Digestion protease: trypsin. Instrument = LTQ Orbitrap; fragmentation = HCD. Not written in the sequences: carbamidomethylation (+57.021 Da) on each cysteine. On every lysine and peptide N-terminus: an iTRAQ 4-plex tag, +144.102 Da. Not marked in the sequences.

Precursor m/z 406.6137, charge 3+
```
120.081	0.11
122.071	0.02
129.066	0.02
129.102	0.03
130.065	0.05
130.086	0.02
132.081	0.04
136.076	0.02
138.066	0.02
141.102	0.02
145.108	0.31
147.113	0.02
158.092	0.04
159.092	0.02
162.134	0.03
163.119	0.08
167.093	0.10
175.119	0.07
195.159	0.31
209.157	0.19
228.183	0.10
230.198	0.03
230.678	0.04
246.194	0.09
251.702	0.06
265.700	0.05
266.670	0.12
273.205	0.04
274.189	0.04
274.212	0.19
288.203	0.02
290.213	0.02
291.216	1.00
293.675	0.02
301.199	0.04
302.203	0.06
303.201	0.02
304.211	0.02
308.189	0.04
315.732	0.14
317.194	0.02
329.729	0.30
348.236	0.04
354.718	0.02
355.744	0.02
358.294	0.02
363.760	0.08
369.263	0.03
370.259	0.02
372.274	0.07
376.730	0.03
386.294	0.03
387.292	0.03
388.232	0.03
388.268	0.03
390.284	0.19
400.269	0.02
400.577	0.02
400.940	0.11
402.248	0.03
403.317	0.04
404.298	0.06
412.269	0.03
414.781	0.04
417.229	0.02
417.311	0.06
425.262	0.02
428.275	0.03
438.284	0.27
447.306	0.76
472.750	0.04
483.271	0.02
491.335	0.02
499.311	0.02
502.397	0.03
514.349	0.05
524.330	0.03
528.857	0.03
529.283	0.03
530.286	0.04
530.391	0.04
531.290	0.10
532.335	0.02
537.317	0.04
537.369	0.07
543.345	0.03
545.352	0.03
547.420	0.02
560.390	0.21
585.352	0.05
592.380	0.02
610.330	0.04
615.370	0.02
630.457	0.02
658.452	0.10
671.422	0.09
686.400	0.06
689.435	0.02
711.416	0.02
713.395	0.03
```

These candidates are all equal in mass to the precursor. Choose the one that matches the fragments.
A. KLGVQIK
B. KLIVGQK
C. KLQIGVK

The answer is C. b and y ion matches: 6 for A, 5 for B and 11 for C.

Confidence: near certain, 98%
Fragment ions: 291.216 -> y1; 447.306 -> y3; 145.108 -> tag ion; 329.729 -> b3++; 560.390 -> y4; 390.284 -> y2; 209.157 -> b1++; 400.940 -> p-NH3+++; 658.452 -> b3; 671.422 -> y5-NH3; 372.274 -> y2-H2O; 417.311 -> b1; 265.700 -> b2++; 530.391 -> b2; 274.189 -> y1-NH3; 273.205 -> y1-H2O; 414.781 -> b5++; 502.397 -> a2; 630.457 -> a3